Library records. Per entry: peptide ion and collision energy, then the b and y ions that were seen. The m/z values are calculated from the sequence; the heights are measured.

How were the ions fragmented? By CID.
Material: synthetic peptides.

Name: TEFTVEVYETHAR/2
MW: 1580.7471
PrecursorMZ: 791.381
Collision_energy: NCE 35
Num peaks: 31
231.0975 40 b2
246.1561 25 y2
378.1660 62 b3
383.2150 83 y3
388.6879 6 y6 2+
438.2221 6 y7 2+
479.2137 56 b4
484.2627 209 y4
502.7434 15 y8 2+
552.2776 41 y9 2+
578.2820 44 b5
602.8015 115 y10 2+
613.3052 290 y5
668.8064 2 b11 2+
676.3357 549 y11 2+
704.3250 3 b12 2+
707.3246 70 b6
740.8570 22 y12 2+
776.3686 799 y6
806.3931 38 b7
875.4370 500 y7
969.4564 25 b8
1004.4796 999 y8
1098.4990 23 b9
1103.5480 265 y9
1199.5466 13 b10
1204.5957 162 y10
1336.6056 32 b11
1351.6641 83 y11
1407.6427 40 b12
1480.7067 1 y12

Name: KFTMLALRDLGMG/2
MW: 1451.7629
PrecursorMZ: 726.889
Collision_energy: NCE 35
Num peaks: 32
207.0798 10 y2
264.1013 23 y3
276.1707 121 b2
377.1853 94 y4
377.2183 94 b3
381.2024 14 y7 2+
403.2357 5 b7 2+
473.2629 30 y9 2+
481.2862 30 b8 2+
492.2122 36 y5
508.2588 88 b4
538.7832 349 y10 2+
538.7997 349 b9 2+
589.3070 28 y11 2+
595.3417 617 b10 2+
621.3429 183 b5
623.8525 356 b11 2+
648.3134 331 y6
662.8412 38 y12 2+
689.3727 999 b12 2+
692.3800 210 b6
761.3975 396 y7
805.4641 170 b7
832.4346 785 y8
945.5186 420 y9
961.5652 159 b8
1076.5591 449 y10
1076.5922 449 b9
1177.6068 604 y11
1189.6761 91 b10
1246.6976 98 b11
1324.6752 451 y12

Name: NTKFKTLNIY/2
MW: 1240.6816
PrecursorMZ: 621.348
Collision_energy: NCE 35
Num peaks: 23
182.0812 94 y1
216.0979 99 b2
295.1652 160 y2
310.1818 151 b5 2+
344.1928 73 b3
376.2211 6 y6 2+
409.2082 52 y3
417.2476 31 b7 2+
449.7553 5 y7 2+
474.2691 168 b8 2+
491.2613 270 b4
513.8027 593 y8 2+
522.2922 999 y4
530.8111 848 b9 2+
564.3266 90 y9 2+
623.3399 2 y5
720.4039 56 b6
751.4349 197 y6
833.4880 199 b7
898.5033 503 y7
947.5309 319 b8
1026.5983 126 y8
1060.6150 64 b9

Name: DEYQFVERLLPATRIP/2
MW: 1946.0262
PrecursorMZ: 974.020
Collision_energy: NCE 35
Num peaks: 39
385.2558 7 y3
408.1401 10 b3
486.3035 8 y4
518.8349 111 y9 2+
534.2433 7 b8 2+
536.1987 7 b4
557.3406 15 y5
583.3562 5 y10 2+
590.7853 4 b9 2+
632.8904 6 y11 2+
647.3273 5 b10 2+
654.3933 148 y6
683.2672 19 b5
695.8537 2 b11 2+
706.4246 20 y12 2+
731.3723 4 b12 2+
767.4774 62 y7
770.4539 14 y13 2+
781.8961 3 b13 2+
782.3356 13 b6
851.9856 243 y14 2+
859.9467 428 b14 2+
880.5615 66 y8
911.3781 10 b7
916.4887 999 b15 2+
916.5069 999 y15 2+
1036.6626 28 y9
1067.4792 38 b8
1165.7052 4 y10
1180.5634 36 b9
1264.7736 3 y11
1293.6473 214 b10
1390.7002 3 b11
1411.8420 3 y12
1461.7373 20 b12
1539.9005 1 y13
1562.7849 12 b13
1702.9639 6 y14
1718.8860 1 b14

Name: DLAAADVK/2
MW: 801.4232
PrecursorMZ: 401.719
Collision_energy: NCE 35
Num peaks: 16
147.1128 4 y1
229.1183 406 b2
246.1812 55 y2
252.1448 1 y5 2+
287.6634 6 y6 2+
300.1554 173 b3
344.2054 7 y7 2+
361.2082 19 y3
371.1925 73 b4
432.2453 121 y4
442.2296 15 b5
503.2824 336 y5
557.2566 40 b6
574.3195 999 y6
656.3250 8 b7
687.4036 1 y7

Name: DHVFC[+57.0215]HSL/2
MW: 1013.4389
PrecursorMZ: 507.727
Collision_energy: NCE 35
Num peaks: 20
219.1339 107 y2
250.1186 1 b4 2+
253.0931 821 b2
258.6154 2 y4 2+
330.1339 8 b5 2+
332.1496 3 y5 2+
352.1616 581 b3
356.1928 108 y3
381.6838 11 y6 2+
398.6634 315 b6 2+
442.1794 999 b7 2+
450.2133 441 y7 2+
499.2299 440 b4
516.2235 114 y4
659.2606 98 b5
663.2919 722 y5
762.3604 688 y6
796.3195 158 b6
883.3516 24 b7
899.4193 2 y7

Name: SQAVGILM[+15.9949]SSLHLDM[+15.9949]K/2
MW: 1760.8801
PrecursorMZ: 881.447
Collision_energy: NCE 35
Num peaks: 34
287.1350 174 b3
294.1482 266 y2
386.2034 94 b4
409.1751 190 y3
443.2249 54 b5
522.2592 288 y4
547.2545 18 y9 2+
556.3090 164 b6
603.7965 83 y10 2+
659.3181 623 y5
660.3385 167 y11 2+
669.3930 154 b7
677.3634 169 b13 2+
688.8492 310 y12 2+
738.3835 555 y13 2+
772.4022 153 y6
773.9020 725 y14 2+
808.3945 344 b15 2+
816.4284 337 b8
859.4342 999 y7
903.4604 63 b9
946.4662 571 y8
990.4924 111 b10
1093.5016 442 y9
1103.5765 150 b11
1206.5857 776 y10
1240.6354 249 b12
1319.6698 187 y11
1353.7195 370 b13
1376.6913 593 y12
1468.7465 853 b14
1475.7596 76 y13
1546.7968 53 y14
1615.7819 209 b15

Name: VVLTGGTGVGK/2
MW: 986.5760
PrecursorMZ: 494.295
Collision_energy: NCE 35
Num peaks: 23
147.1128 5 y1
199.1441 371 b2
204.1343 72 y2
231.1396 1 y5 2+
303.2027 13 y3
312.2282 157 b3
338.6848 1 y8 2+
360.2242 24 y4
395.2269 360 y9 2+
413.2758 153 b4
444.7611 15 y10 2+
461.2718 12 y5
470.2973 44 b5
518.2933 92 y6
527.3188 10 b6
575.3148 314 y7
628.3665 11 b7
676.3624 440 y8
685.3879 8 b8
784.4564 86 b9
789.4465 999 y9
841.4778 19 b10
888.5149 14 y10

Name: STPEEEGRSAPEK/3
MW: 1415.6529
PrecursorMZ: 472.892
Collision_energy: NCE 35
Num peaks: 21
147.1128 1 y1
189.0870 106 b2
276.1554 1 y2
286.1397 1 b3
372.7036 35 y7 2+
373.2082 35 y3
415.1823 1 b4
437.2249 5 y8 2+
443.6987 7 b8 2+
444.2453 7 y4
501.7462 7 y9 2+
522.7333 1 b10 2+
531.2773 2 y5
544.2249 1 b5
566.2675 7 y10 2+
571.2596 1 b11 2+
614.7938 999 y11 2+
635.7809 2 b12 2+
673.2675 1 b6
873.4424 1 y8
1002.4850 1 y9

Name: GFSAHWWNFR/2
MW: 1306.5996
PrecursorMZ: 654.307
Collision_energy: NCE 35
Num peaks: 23
205.0972 17 b2
292.1292 39 b3
322.1874 43 y2
363.1663 10 b4
404.6981 3 y5 2+
436.2303 166 y3
436.6956 166 b7 2+
473.2275 338 y6 2+
500.2252 237 b5
508.7461 136 y7 2+
552.2621 363 y8 2+
567.2512 9 b9 2+
622.3096 616 y4
625.7963 39 y9 2+
686.3045 223 b6
808.3889 999 y5
872.3839 78 b7
945.4478 383 y6
986.4268 38 b8
1016.4849 70 y7
1103.5170 76 y8
1133.4951 37 b9
1250.5853 1 y9

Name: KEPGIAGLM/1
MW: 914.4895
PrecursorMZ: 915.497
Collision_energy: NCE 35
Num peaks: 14
258.1448 5 b2
263.1424 1 y2
320.1638 1 y3
355.1976 3 b3
391.2010 11 y4
412.2191 10 b4
504.2850 5 y5
525.3031 69 b5
561.3065 8 y6
596.3402 75 b6
653.3617 39 b7
658.3593 999 y7
766.4457 279 b8
787.4019 60 y8

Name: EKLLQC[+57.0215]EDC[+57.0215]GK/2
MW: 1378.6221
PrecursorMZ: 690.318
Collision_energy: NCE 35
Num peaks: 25
204.1343 19 y2
258.1448 132 b2
364.1649 746 y3
371.2289 353 b3
384.6362 5 y6 2+
386.7047 13 b6 2+
448.6655 15 y7 2+
479.1919 235 y4
484.3130 250 b4
505.2075 6 y8 2+
561.7495 46 y9 2+
608.2344 230 y5
612.3715 106 b5
617.2656 15 b10 2+
625.7970 260 y10 2+
768.2651 999 y6
772.4022 31 b6
896.3237 812 y7
901.4448 94 b7
1009.4077 912 y8
1016.4717 743 b8
1122.4918 994 y9
1176.5023 64 b9
1233.5238 82 b10
1250.5868 2 y10

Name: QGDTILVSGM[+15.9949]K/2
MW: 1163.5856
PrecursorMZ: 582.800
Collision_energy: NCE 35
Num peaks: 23
186.0873 18 b2
269.1387 8 y5 2+
294.1482 7 y2
301.1143 44 b3
351.1697 114 y3
382.2227 7 y7 2+
402.1619 35 b4
432.7466 7 y8 2+
438.2017 999 y4
490.2601 23 y9 2+
515.2460 90 b5
518.7708 18 y10 2+
537.2701 491 y5
628.3301 64 b6
650.3542 855 y6
727.3985 109 b7
763.4382 154 y7
814.4305 55 b8
864.4859 90 y8
871.4520 12 b9
979.5129 50 y9
1018.4874 27 b10
1036.5343 31 y10

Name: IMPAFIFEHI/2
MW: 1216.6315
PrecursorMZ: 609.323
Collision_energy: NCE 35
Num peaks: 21
245.1318 88 b2
269.1608 4 y2
342.1846 2 b3
398.2034 4 y3
403.2158 12 y6 2+
413.2217 6 b4
438.7343 4 y7 2+
487.2607 999 y8 2+
543.7757 77 b9 2+
545.2719 32 y4
552.7809 42 y9 2+
560.2901 20 b5
658.3559 12 y5
673.3742 21 b6
805.4243 18 y6
820.4426 5 b7
876.4614 4 y7
949.4852 6 b8
973.5142 382 y8
1086.5441 7 b9
1104.5547 2 y9